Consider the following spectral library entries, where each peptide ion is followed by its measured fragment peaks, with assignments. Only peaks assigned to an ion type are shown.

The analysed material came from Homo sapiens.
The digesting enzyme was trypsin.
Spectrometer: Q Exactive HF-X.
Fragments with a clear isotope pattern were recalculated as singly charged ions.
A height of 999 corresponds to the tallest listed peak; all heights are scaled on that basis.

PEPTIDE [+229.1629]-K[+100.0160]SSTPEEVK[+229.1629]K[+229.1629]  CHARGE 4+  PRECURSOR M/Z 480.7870
(102.055 m/z, 60) [E immonium]
(230.171 m/z, 970) [whole tag]
(356.146 m/z, 65) [int(PEE)]
(376.277 m/z, 482) [y1]
(458.282 m/z, 614) [b1]
(517.319 m/z, 71) [a2]
(527.304 m/z, 136) [b2-H2O]
(545.314 m/z, 216) [b2]
(614.337 m/z, 304) [b3-H2O]
(632.346 m/z, 147) [b3]
(715.383 m/z, 57) [b4-H2O]
(733.535 m/z, 179) [y2]
(832.605 m/z, 215) [y3]
(961.648 m/z, 560) [y4]
(1072.680 m/z, 146) [y5-H2O]
(1090.690 m/z, 579) [y5]
(1187.743 m/z, 999) [y6]
Estimated confidence: good, 90%